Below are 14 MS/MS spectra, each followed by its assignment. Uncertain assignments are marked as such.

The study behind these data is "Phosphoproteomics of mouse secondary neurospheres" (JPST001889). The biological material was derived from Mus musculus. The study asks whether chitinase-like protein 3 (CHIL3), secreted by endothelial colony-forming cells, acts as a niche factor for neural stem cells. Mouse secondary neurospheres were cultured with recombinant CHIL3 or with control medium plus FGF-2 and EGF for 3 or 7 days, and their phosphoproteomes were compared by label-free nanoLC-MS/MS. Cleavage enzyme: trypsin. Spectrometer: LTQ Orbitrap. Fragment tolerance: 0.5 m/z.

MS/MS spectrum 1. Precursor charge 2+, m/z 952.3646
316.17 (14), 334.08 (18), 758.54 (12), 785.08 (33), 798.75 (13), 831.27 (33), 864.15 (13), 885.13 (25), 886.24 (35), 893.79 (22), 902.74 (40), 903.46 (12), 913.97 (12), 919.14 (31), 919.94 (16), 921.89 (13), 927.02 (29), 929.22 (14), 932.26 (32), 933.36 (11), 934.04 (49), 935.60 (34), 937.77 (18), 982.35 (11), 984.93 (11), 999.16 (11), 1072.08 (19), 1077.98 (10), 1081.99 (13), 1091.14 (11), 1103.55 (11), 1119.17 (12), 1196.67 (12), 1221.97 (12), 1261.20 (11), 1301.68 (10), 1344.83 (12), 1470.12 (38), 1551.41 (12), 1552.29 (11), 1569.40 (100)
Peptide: QEEEEWT[+79.9663]DDDLVDSL selected as M+1
Probability correct: 0.80
Alternatives: none in contention
Interpreted peaks:
334.08	y3
1072.08	y9
831.27	b6
1470.12	b11
1569.40	b12
1551.41	b12-H2O
902.74	parent-H3PO4 2+
1552.29	b12-H2O isotope

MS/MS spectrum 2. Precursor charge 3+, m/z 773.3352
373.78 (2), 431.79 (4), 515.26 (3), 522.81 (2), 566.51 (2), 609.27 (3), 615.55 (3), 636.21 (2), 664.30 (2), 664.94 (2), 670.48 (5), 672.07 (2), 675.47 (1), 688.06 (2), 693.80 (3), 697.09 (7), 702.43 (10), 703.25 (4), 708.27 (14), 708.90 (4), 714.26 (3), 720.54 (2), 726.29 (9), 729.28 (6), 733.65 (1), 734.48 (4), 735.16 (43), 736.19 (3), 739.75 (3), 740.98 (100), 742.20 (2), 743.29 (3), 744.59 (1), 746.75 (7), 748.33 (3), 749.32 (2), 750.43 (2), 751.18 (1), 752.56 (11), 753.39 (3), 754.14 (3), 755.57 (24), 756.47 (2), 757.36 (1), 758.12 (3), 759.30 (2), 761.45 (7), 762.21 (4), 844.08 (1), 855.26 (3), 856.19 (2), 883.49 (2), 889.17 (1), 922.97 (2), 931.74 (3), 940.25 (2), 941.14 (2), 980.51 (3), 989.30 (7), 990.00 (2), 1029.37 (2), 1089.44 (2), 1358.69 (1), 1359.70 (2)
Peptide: NPEDKS[+79.9663]PQLSLS[+79.9663]PRPTS[+79.9663]PK
Probability correct: 0.85
Alternatives: NPEDKS[+79.9663]PQLSLS[+79.9663]PRPT[+79.9663]SPK (prob. 0.10)
Localization is not certain.
Mods: phosphorylation on S6, phosphorylation on S12 and phosphorylation on S17 | Explained intensity: 33%
Interpreted peaks under the best match:
609.27	y5
431.79	y7 2+
1029.37	y8
515.26	y8 2+
672.07	y11 2+
1089.44	b9
748.33	y6-NH3
522.81	y9-H3PO4 2+
1358.69	b12-H3PO4
740.98	parent-H3PO4 3+

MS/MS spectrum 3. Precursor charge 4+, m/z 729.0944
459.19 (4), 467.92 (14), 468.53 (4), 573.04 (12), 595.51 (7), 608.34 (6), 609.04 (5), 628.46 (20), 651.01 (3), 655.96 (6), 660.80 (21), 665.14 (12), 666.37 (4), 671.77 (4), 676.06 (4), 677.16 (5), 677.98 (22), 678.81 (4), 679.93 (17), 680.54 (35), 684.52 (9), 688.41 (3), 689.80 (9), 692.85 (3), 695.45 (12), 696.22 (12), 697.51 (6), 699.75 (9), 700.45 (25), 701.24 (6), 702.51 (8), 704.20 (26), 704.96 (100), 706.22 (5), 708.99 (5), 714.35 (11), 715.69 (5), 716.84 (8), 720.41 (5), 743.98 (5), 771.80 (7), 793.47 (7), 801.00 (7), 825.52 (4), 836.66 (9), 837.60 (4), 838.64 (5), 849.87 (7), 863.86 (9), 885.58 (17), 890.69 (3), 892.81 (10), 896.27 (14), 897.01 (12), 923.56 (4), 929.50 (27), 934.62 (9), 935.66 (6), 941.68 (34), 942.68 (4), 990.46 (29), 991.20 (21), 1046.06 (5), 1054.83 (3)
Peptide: KVAAGHELQPLAIVDQRPS[+79.9663]S[+79.9663]RASS[+79.9663]R
Probability correct: 0.20
Alternatives: KVAAGHELQPLAIVDQRPS[+79.9663]SRAS[+79.9663]S[+79.9663]R (prob. 0.20); KVAAGHELQPLAIVDQRPS[+79.9663]S[+79.9663]RAS[+79.9663]SR (prob. 0.15); KVAAGHELQPLAIVDQRPSS[+79.9663]RAS[+79.9663]S[+79.9663]R (prob. 0.15)
Localization is not certain.
Interpreted peaks under the best match:
793.47	y12 2+
849.87	y13 2+
885.58	y14 2+
660.80	y16 3+
896.27	y23 3+
934.62	b9
467.92	b9 2+
573.04	b11 2+
608.34	b12 2+
714.35	b14 2+
801.00	y13-H3PO4 2+
941.68	y16-H3PO4 2+ or y15 2+
990.46	y16 2+ or y7
704.96	parent-H3PO4 4+
935.66	b9 isotope

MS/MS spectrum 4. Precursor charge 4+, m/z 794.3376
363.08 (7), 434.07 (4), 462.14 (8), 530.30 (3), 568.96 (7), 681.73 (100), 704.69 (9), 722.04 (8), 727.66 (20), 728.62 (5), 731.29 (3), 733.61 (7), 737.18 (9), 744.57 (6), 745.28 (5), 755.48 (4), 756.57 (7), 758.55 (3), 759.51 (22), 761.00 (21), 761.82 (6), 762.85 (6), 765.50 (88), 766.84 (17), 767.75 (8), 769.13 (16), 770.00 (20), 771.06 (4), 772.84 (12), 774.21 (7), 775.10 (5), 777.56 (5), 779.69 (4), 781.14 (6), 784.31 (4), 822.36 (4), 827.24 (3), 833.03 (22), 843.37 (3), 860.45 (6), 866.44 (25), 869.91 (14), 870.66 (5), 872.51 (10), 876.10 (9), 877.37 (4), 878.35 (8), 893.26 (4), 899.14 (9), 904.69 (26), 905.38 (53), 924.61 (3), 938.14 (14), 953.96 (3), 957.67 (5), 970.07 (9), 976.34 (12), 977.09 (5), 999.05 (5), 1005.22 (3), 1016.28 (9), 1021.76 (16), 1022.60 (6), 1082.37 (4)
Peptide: C[+57.0215]SDVSELSSS[+79.9663]PPGPYHQEPYMSKPEER selected as M+1
Probability correct: 0.75
Alternatives: C[+57.0215]SDVSELSS[+79.9663]SPPGPYHQEPYMSKPEER selected as M+1 (prob. 0.15)
Localization is not certain.
Interpreted peaks under the best match:
530.30	y4
745.28	y6
1021.76	y17 2+
681.73	y17 3+
737.18	y18 3+
833.03	y21 3+
938.14	y24 3+
976.34	y25 3+
363.08	b3
462.14	b4
878.35	b8
770.00	parent-H3PO4 4+

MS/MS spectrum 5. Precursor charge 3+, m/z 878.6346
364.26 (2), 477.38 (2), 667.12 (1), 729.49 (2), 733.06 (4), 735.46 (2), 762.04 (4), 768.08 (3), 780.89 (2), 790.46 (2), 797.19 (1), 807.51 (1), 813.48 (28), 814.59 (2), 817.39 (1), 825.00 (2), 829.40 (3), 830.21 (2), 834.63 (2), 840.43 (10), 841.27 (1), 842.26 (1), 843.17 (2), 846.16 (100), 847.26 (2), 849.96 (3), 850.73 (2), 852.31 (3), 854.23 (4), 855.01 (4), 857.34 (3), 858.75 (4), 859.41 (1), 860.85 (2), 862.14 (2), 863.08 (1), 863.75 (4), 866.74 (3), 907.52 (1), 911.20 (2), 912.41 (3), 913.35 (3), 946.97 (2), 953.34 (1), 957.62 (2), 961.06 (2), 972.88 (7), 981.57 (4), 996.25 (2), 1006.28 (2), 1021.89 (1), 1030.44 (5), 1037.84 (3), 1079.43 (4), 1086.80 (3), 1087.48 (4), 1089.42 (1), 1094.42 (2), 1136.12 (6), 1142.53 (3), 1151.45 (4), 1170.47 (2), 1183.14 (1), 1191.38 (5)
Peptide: YAEIS[+79.9663]S[+79.9663]DEDNDSDEAFESS[+79.9663]RK
Probability correct: 0.30
Alternatives: YAEIS[+79.9663]S[+79.9663]DEDNDSDEAFES[+79.9663]SRK (prob. 0.25); YAEIS[+79.9663]S[+79.9663]DEDNDS[+79.9663]DEAFESSRK (prob. 0.25)
Localization is not certain.
Interpreted peaks under the best match:
733.06	y12 2+
790.46	y13 2+
855.01	y14 2+
912.41	y15 2+
1079.43	y17 2+
1136.12	y18 2+
477.38	b4
1086.80	y18-H3PO4 2+
1151.45	y19-H3PO4 2+
852.31	b15-H3PO4 2+
846.16	parent-H3PO4 3+

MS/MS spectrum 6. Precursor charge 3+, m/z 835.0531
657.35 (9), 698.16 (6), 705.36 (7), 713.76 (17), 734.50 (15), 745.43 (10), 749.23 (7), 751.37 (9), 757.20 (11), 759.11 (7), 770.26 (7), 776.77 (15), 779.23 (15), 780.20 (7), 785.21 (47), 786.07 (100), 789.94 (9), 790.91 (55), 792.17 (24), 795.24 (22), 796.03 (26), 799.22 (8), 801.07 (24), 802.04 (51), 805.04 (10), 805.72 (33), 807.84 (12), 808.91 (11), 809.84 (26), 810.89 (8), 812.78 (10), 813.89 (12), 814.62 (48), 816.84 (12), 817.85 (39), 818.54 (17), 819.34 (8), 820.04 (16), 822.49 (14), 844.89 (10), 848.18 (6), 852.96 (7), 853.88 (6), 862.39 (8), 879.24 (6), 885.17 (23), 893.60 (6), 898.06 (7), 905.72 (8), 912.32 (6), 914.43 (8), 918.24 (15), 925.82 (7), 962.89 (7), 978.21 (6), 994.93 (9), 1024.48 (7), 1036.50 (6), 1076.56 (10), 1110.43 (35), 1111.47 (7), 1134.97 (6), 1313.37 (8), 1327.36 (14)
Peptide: QNS[+79.9663]ATESADSIEIYVPEAQTRL selected as M+1
Probability correct: 0.35
Alternatives: QNSAT[+79.9663]ESADSIEIYVPEAQTRL selected as M+1 (prob. 0.15); QNSATES[+79.9663]ADSIEIYVPEAQTRL selected as M+1 (prob. 0.05)
Localization is not certain.
Interpreted peaks under the best match:
814.62	y7
1076.56	y9
817.85	y14 2+
852.96	y15 2+
1313.37	b12
657.35	b12 2+
713.76	b13 2+
795.24	b14 2+
893.60	b16 2+
796.03	b15-H3PO4 2+
844.89	b15 2+ or b16-H3PO4 2+
802.04	parent-H3PO4 3+

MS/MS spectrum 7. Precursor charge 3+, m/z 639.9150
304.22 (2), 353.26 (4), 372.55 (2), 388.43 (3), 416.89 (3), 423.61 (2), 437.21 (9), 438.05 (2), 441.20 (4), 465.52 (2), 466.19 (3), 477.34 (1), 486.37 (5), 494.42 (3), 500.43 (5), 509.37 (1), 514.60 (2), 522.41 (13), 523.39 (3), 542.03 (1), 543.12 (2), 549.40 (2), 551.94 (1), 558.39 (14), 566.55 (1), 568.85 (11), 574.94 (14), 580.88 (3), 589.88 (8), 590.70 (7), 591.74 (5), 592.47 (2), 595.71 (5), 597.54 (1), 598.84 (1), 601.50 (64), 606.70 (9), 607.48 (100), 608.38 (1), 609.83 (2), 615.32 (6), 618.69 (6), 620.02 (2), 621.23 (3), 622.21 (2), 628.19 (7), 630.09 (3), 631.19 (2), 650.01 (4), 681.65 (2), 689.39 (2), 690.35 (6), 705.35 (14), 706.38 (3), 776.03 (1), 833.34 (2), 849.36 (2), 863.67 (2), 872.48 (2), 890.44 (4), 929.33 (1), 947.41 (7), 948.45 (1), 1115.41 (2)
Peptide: SRKS[+79.9663]PS[+79.9663]PAGGGSS[+79.9663]PYSR
Probability correct: 0.65
Alternatives: S[+79.9663]RKSPS[+79.9663]PAGGGSS[+79.9663]PYSR (prob. 0.15); SRKS[+79.9663]PS[+79.9663]PAGGGSSPYS[+79.9663]R (prob. 0.05); SRKS[+79.9663]PS[+79.9663]PAGGGSSPY[+79.9663]SR (prob. 0.05)
Localization is not certain.
Interpreted peaks under the best match:
522.41	y4
890.44	y8
947.41	y9
1115.41	y11
558.39	y11 2+
486.37	b8 2+
615.32	b12 2+
441.20	b4-H3PO4
705.35	b6-H3PO4
353.26	b6-H3PO4 2+
494.42	b10-H3PO4 2+
650.01	b13-H3PO4 2+
606.70	b12-H2O 2+ or b12-NH3 2+
607.48	parent-H3PO4 3+
523.39	y4 isotope
706.38	b6-H3PO4 isotope
948.45	y9 isotope

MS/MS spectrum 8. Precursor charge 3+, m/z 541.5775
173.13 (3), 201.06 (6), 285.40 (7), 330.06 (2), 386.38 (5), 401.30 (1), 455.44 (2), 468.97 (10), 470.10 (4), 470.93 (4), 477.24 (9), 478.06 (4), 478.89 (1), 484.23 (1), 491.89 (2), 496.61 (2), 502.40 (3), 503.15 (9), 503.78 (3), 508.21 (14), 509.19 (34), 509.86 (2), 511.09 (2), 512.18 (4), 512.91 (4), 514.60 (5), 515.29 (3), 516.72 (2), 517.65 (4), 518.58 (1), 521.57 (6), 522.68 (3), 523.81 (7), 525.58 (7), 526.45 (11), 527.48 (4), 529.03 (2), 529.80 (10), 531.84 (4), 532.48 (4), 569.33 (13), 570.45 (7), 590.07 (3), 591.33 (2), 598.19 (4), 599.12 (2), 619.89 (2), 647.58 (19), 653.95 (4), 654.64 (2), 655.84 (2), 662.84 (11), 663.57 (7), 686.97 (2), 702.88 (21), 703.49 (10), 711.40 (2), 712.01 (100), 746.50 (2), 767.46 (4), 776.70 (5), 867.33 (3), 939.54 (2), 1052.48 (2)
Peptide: SLRLTFQAHS[+79.9663]SS[+79.9663]K selected as M+1
Probability correct: 0.10
Alternatives: SLRLTFQAHSS[+79.9663]S[+79.9663]K selected as M+1 (prob. 0.10); SLRLTFQAHS[+79.9663]S[+79.9663]SK selected as M+1 (prob. 0.05)
Localization is not certain.
Interpreted peaks under the best match:
526.45	y8 2+
711.40	y11 2+
477.24	y8-H3PO4 2+
173.13	a2
468.97	y11-H2O 3+ or y11-NH3 3+

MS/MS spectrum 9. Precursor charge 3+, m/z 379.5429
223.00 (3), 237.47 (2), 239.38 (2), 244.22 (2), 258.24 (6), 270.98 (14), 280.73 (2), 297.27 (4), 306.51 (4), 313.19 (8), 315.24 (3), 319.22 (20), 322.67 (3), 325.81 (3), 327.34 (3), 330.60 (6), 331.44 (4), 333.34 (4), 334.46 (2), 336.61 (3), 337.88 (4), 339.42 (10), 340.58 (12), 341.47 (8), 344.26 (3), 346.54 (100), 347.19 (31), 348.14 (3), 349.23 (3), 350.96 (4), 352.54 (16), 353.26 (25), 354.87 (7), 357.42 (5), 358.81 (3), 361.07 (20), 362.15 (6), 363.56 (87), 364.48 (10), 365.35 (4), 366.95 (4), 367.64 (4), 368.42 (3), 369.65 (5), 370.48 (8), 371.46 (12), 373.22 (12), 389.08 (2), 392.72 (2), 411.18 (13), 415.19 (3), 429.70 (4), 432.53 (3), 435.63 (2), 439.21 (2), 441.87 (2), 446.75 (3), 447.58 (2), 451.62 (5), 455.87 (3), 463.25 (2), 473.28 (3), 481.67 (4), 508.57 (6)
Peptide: SRS[+79.9663]PLAIRR selected as M+1
Probability correct: 0.95
Alternatives: none in contention
Mods: phosphorylation on S3 | Explained intensity: 38%
Interpreted peaks:
363.56	y6 2+
244.22	b2
411.18	b3
346.54	parent-H3PO4 3+
373.22	parent-H2O 3+

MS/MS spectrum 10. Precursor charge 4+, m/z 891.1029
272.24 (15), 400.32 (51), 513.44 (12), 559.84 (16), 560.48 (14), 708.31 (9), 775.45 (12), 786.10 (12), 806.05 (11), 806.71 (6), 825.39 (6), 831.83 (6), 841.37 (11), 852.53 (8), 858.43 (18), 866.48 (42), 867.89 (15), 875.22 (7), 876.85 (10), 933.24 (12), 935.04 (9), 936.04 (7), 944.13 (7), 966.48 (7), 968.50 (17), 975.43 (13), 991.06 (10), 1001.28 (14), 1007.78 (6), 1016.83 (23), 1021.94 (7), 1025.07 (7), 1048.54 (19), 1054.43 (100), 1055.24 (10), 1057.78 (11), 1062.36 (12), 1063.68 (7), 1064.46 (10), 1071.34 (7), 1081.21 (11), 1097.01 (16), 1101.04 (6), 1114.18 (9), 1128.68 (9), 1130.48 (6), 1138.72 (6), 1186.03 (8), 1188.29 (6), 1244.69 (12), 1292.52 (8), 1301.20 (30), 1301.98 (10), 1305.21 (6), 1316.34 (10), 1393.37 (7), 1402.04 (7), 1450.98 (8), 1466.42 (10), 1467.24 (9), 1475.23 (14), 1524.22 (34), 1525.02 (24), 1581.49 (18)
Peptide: TFTPLPEFEQDEDDGEVT[+79.9663]EDS[+79.9663]DEDFIQPR selected as M+1
Probability correct: 0.95
Alternatives: none in contention
Mods: phosphorylation on T18 and phosphorylation on S21 | Explained intensity: 41%
Interpreted peaks:
272.24	y2
400.32	y3
513.44	y4
775.45	y6
1301.20	y10
1063.68	y17 2+
1128.68	y18 2+
1186.03	y19 2+
560.48	b5
933.24	b8
1062.36	b9
975.43	b17 2+
1130.48	b19 2+
1188.29	b20 2+
1393.37	b23 2+
1450.98	b24 2+
1524.22	b25 2+
1581.49	b26 2+
852.53	b15-H2O 2+
966.48	b17-H2O 2+
1016.83	b18-H3PO4 2+
1402.04	b24-H3PO4 2+
866.48	parent-H3PO4 4+

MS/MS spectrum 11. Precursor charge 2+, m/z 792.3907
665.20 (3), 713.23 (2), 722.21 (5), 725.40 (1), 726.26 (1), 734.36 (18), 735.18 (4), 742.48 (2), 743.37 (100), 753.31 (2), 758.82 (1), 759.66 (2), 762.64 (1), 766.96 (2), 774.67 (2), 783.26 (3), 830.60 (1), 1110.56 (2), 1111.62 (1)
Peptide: RSRS[+79.9663]GEGEVSGLLR selected as M+1
Probability correct: 0.30
Alternatives: RS[+79.9663]RSGEGEVSGLLR selected as M+1 (prob. 0.30)
Localization is not certain.
Interpreted peaks under the best match:
665.20	y13-H3PO4 2+
743.37	parent-H3PO4 2+

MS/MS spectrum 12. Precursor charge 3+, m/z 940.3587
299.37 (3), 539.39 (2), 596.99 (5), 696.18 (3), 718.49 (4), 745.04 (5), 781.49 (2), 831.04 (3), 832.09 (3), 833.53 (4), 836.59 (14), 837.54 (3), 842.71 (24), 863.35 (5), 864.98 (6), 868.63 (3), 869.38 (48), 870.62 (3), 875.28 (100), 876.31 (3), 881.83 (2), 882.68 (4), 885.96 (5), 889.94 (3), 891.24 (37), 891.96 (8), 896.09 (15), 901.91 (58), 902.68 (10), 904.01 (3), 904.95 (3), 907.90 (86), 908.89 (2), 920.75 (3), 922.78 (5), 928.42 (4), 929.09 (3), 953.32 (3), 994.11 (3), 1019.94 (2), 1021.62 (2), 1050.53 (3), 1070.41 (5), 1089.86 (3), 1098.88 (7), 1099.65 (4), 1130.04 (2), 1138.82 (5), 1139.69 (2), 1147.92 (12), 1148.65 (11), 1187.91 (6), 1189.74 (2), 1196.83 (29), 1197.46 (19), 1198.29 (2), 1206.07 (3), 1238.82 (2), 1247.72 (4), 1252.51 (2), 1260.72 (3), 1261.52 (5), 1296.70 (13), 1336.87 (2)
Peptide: NLAKPGVTS[+79.9663]TS[+79.9663]DS[+79.9663]EDEDDQEGEKK
Probability correct: 0.45
Alternatives: NLAKPGVTST[+79.9663]S[+79.9663]DS[+79.9663]EDEDDQEGEKK (prob. 0.35); NLAKPGVTS[+79.9663]T[+79.9663]SDS[+79.9663]EDEDDQEGEKK (prob. 0.10)
Localization is not certain.
Interpreted peaks under the best match:
718.49	y6
833.53	y7
745.04	y12 2+
1019.94	y16 2+
1070.41	y17 2+
1148.65	y19 2+
1196.83	y20 2+
1296.70	y22 2+
299.37	b3
781.49	b8
836.59	y14-H3PO4 2+
1147.92	y20-H3PO4 2+
1247.72	y22-H3PO4 2+
907.90	parent-H3PO4 3+

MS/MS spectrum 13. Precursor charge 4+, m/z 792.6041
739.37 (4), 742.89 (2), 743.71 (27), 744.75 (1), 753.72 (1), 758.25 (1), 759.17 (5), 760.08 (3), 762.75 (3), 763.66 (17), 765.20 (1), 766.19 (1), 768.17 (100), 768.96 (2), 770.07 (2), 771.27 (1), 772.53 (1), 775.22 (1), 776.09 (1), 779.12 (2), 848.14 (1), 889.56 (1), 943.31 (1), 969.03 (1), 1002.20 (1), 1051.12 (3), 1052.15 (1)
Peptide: QTRPFSATKDELAELS[+79.9663]EAES[+79.9663]EGEEKPK selected as M+1
Probability correct: 0.20
Alternatives: QTRPFS[+79.9663]ATKDELAELSEAES[+79.9663]EGEEKPK selected as M+1 (prob. 0.10); QTRPFS[+79.9663]ATKDELAELS[+79.9663]EAESEGEEKPK selected as M+1 (prob. 0.05); QTRPFSAT[+79.9663]KDELAELSEAES[+79.9663]EGEEKPK selected as M+1 (prob. 0.05)
Localization is not certain.
Interpreted peaks under the best match:
768.17	parent-H3PO4 4+

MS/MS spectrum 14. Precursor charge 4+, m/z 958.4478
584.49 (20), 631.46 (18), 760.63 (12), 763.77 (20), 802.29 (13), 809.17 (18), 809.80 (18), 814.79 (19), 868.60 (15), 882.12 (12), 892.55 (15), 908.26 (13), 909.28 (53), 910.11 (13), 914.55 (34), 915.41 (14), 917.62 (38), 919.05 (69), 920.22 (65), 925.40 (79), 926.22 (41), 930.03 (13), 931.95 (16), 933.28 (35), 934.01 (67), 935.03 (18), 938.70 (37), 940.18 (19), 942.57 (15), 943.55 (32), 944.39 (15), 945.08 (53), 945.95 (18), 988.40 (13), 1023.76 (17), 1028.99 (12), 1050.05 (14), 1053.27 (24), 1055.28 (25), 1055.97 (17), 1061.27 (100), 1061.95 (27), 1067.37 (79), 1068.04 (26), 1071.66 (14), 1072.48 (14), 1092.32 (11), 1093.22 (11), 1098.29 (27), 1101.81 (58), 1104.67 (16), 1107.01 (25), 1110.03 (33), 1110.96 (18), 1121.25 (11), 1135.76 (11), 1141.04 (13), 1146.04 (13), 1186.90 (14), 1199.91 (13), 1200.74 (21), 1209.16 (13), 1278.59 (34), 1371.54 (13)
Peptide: ANSTQEPSQQPASSGASPLSASEGPES[+79.9663]PGSSRPAVAGLR selected as M+1
Probability correct: 0.40
Alternatives: none in contention
Interpreted peaks:
584.49	y12 2+
917.62	y18 2+
1101.81	y22 2+
1209.16	y25 2+
1067.37	y33 3+
631.46	b6
943.55	b9
1071.66	b10
1107.01	b23 2+
1135.76	b24 2+
925.40	b9-H2O
934.01	parent-H3PO4 4+
926.22	b9-H2O isotope
944.39	b9 isotope